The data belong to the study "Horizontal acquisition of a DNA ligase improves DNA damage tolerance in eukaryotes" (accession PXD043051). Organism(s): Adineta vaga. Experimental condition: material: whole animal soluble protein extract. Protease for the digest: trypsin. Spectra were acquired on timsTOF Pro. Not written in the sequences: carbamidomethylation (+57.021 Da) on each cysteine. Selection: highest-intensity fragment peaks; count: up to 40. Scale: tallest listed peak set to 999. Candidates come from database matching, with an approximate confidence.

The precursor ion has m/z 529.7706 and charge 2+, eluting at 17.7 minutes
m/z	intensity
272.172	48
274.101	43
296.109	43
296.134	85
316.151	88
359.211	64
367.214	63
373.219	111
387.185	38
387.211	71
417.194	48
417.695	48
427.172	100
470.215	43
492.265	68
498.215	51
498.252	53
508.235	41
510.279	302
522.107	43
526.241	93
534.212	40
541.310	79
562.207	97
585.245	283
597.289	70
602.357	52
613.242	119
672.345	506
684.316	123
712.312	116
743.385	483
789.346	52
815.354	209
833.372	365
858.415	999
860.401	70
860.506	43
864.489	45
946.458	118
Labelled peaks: 858.415 [y8]; 672.345 [y6]; 743.385 [y7]; 427.172 [internal MSAH]; 316.151 [b3]; 296.134 [internal SAH]; 541.310 [y5]; 387.185 [b4]
Leading candidate: SLDAMSAHVK
Match confidence: 0.90
Other possibilities: none
Elemental formula: C44H75N13O15S; Error: +3.8 ppm; Explained intensity: 44%; Bond coverage: 4 of 9; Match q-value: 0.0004